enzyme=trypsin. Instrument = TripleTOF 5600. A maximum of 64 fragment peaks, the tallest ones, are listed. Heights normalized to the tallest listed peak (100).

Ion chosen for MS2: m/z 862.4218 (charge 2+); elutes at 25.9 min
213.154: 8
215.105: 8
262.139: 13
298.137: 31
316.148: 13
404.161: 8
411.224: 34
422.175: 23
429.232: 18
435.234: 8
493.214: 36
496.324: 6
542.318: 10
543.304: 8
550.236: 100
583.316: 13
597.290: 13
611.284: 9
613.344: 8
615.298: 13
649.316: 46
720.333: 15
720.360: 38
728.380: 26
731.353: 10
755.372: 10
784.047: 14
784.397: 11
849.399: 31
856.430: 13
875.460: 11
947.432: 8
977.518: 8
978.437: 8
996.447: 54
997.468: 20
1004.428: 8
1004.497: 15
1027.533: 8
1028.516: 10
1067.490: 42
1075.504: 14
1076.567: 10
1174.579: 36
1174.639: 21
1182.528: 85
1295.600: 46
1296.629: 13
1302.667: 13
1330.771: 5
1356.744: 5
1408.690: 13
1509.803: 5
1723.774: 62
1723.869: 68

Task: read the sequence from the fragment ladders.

The precursor at m/z 862.4218, charge 2+, has a neutral mass of 1722.829 Da.

For the y series, read from the C-terminus and start from water plus a proton (19.018):
y? 422.175: +403.157 = an open gap
y? 493.214: +71.039 = A
y? 550.236: +57.022 = G
y? 649.316: +99.080 = V
y? 849.399: +200.083 = a gap that could be A + E
y? 1067.490: +218.091 = a gap that could be A + F, or A + M(+15.99), or M + S
y? 1182.528: +115.038 = D
y? 1295.600: +113.072 = L/I
y? 1408.690: +113.090 = L/I
Between the last y ion and the whole peptide (MH+): 315.15 = an open gap

The b ions, taken from the N-terminus, build up from a proton (1.007):
b2 215.105: +214.098 = a gap that could be D + V
b3 316.148: +101.043 = T
b4 429.232: +113.084 = L/I
b5 542.318: +113.086 = L/I
b? 728.380: +186.062 = a gap that could be W, or A + D, or E + G
b? 875.460: +147.080 = F
b? 1004.497: +129.037 = E
b? 1302.667: +298.170 = an open gap
MH+ - H2O - last b ion: 403.16 = an open gap

Across the two ladders, b 728.380 to the complement of y 1067.490: 71.03 = A
Across the two ladders, b 1004.497 to the complement of y 649.316: 71.03 = A

These steps get as far as {214.098}TLLDAFEAVGA{403.157}, leaving the gaps open. L = Leu or Ile.

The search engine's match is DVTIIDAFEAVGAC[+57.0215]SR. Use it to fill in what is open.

DV accounts for the 214.098 gap (calc. 214.095).
C[+57.0215]SR accounts for the 403.157 gap (calc. 403.164).
Peptide mass: 1722.825 Da (calculated).

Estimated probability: 0.99
Fragment ions:
215.105	b2
298.137	b3-H2O
316.148	b3
411.224	b4-H2O
422.175	y3
429.232	b4
493.214	y4
542.318	b5
550.236	y5
649.316	y6
720.333	y7
728.380	b7
755.372	y14(2+)
849.399	y8
875.460	b8
978.437	y9-H2O
996.447	y9
1004.497	b9
1067.490	y10
1174.579	b11
1182.528	y11
1295.600	y12
1302.667	b13
1408.690	y13